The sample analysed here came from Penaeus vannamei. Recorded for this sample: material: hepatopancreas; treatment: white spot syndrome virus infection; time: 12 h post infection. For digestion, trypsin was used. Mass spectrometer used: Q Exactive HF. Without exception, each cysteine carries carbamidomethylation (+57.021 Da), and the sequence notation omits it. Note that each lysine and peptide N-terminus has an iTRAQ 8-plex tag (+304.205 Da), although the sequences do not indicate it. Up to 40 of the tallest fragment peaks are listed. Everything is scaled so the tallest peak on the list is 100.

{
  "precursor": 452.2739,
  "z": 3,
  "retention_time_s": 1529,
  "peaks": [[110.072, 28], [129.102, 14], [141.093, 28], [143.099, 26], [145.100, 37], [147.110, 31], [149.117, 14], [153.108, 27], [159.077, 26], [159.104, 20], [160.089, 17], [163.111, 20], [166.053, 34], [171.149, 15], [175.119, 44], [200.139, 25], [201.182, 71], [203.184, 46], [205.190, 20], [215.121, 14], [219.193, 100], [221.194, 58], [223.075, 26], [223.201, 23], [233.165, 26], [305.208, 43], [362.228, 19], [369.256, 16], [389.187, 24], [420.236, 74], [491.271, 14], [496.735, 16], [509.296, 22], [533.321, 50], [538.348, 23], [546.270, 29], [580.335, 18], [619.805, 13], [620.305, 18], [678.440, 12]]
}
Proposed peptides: {"DIVNASK": "probable, 85%", "other": "outside chance, 15%"}
Mass error: -5.8 ppm
Measured neutral mass: 1353.800 Da
Order not fixed by the main ion series: V3-A5, S6-K7
Ion assignments:
* 538.35 = y(2)
* 420.24 = b(1)
* 533.32 = b(2)